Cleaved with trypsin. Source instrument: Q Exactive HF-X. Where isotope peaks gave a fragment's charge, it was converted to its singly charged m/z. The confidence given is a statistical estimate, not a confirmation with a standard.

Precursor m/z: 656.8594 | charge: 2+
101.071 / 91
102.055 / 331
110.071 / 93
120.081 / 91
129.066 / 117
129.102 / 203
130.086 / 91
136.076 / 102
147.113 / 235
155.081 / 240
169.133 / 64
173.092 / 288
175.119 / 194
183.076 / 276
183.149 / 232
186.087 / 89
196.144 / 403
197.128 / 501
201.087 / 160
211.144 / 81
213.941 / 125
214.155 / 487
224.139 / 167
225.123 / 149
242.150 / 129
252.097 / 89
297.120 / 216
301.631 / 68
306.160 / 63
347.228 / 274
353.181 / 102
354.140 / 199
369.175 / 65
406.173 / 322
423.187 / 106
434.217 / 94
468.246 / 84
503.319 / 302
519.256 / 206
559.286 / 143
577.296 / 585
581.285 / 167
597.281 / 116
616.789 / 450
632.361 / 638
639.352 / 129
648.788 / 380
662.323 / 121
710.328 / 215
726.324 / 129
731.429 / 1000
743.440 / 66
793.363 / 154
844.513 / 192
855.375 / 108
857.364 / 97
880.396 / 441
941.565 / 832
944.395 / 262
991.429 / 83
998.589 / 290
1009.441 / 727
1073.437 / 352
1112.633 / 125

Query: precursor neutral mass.
With 1.00728 as the proton mass, (m/z − 1.00728) × 2 = 1311.704 Da.

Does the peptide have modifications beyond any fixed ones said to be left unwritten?
None.

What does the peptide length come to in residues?
Number of residues: 13.

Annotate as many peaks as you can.
* 147.113 = y1 +K
* 347.228 = y3 +TV
* 503.319 = y5 +GV
* 632.361 = y6 +E
* 731.429 = y7 +V
* 844.513 = y8 +I
* 941.565 = y9 +P
* 998.589 = y10 +G
* 1112.633 = y11 +N
* 201.087 = b2 +EA
* 129.102 = y1-H2O
* 130.086 = y1-NH3
* 183.076 = b2-H2O
* 297.120 = b3-H2O
* 354.140 = b4-H2O
* 102.055 = a1
* 173.092 = a2

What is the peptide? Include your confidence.
  EANGPIVEGVTVK | 99%

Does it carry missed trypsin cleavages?
Zero.

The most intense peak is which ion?
The ion y7 accounts for m/z 731.429: the last 7 residues (VEGVTVK), charge 1+.

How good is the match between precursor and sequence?
Referenced to the computed m/z of 656.8590, the error is +0.6 ppm.

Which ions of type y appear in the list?
y1, y3, y5, y6, y7, y8, y9, y10 and y11.